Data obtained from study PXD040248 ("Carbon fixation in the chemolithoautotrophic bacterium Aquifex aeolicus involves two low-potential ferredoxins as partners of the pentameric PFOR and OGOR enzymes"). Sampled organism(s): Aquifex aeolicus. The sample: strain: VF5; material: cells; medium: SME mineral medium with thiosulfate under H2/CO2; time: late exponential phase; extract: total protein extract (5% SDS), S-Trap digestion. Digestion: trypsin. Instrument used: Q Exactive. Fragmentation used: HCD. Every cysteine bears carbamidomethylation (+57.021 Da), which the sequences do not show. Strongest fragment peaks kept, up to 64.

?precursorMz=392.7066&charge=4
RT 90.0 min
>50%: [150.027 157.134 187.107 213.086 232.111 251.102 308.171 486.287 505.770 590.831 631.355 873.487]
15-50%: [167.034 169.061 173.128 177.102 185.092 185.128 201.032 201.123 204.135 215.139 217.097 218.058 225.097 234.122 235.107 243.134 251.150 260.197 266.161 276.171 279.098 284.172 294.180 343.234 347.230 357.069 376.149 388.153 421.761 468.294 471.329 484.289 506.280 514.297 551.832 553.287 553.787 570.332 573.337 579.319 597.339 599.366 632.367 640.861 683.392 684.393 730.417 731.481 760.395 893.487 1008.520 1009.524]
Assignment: AGCVGIHLYEALHK
Conf.: almost certain
Modified residues: only the fixed ones
Formula: C70H110N20O19S
Monoisotopic mass: 1566.7977 Da
Intensity explained: 18%
Protein match: OsmC family peroxiredoxin (aq_1515, O67481)
Protein positions: 49-62
Protein's organism: Aquifex aeolicus
Precursor neutral mass: 1566.797 Da
Order not fixed by the main ion series: A1-V4, G5-I6, A11-L12, H13-K14
Identified fragments: y8++ (505.770); y11-H2O++ (631.355); y10++ (590.831); y7 (873.487); y6 (760.395); y2-H2O (266.161); y5-H2O (579.319); y2 (284.172); y5 (597.339); y4 (468.294)